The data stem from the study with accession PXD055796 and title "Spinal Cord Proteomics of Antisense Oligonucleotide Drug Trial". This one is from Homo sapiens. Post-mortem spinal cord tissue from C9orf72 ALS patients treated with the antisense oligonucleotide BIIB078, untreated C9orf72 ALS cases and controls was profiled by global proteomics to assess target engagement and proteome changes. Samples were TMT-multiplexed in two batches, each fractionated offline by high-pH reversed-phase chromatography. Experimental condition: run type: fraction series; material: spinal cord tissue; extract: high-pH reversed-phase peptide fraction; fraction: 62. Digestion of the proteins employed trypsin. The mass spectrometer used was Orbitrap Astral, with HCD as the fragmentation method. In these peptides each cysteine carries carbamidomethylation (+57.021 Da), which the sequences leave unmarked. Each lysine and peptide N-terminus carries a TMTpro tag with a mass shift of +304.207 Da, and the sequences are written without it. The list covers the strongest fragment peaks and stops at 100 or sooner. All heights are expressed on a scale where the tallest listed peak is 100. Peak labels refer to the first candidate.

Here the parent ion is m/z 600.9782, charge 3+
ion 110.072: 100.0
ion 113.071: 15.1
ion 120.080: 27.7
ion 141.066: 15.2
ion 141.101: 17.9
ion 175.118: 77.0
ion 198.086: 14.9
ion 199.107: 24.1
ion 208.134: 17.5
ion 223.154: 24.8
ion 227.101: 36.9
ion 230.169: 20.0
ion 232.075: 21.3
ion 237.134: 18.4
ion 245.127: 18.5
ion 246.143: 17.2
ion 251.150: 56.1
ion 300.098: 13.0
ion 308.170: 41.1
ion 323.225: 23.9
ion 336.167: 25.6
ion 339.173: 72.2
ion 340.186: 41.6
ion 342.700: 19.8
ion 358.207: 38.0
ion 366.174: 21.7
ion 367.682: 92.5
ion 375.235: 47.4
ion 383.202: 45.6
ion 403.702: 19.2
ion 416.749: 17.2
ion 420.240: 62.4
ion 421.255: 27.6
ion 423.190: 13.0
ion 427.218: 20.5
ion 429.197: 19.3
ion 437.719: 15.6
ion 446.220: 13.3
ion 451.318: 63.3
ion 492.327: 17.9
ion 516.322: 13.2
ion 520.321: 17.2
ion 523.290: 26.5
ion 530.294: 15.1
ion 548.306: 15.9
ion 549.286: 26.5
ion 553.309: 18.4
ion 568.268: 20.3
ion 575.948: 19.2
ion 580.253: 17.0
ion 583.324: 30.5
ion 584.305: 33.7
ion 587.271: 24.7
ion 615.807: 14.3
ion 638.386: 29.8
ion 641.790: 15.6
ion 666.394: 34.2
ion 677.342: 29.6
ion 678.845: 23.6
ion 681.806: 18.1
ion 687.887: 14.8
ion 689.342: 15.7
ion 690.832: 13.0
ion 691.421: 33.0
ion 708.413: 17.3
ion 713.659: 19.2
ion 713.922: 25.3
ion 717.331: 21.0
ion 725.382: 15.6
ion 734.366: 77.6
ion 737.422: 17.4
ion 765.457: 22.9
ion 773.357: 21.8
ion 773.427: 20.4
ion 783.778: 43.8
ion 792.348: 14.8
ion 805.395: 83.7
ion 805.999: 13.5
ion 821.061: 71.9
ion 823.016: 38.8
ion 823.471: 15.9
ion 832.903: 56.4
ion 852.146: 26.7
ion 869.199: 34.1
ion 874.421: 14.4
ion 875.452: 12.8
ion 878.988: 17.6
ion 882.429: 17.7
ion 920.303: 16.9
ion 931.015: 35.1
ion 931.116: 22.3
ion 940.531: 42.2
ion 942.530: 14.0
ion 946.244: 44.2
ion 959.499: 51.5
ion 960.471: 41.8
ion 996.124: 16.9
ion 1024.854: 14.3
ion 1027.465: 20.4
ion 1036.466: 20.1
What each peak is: 246.143 [y2]; 383.202 [y3]; 553.309 [y5]; 666.394 [y6]; 765.457 [y7]; 420.240 [b1]; 549.286 [b2]; 677.342 [b3]; 734.366 [b4]; 805.395 [b5]; 1036.466 [b7]; 366.174 [y3-NH3]; 717.331 [b4-NH3]; 308.170 [internal AVH]; 421.255 [internal LAVH]; 110.072 [Imm-H]
Sequence: DEQGACAVLAVHLN
Certainty: very high
Alternative assignments: none in contention
Molecular formula: C70[13C]7H126N20[15N]2O25S; Monoisotopic mass: 1799.9161 Da; Precursor error: -1.8 ppm; Species: Homo sapiens; Measured neutral mass: 1799.913 Da; Specificity: one end was not made by the enzyme; Residues the ladder does not order: C6-A7, A10-V11, L13-N14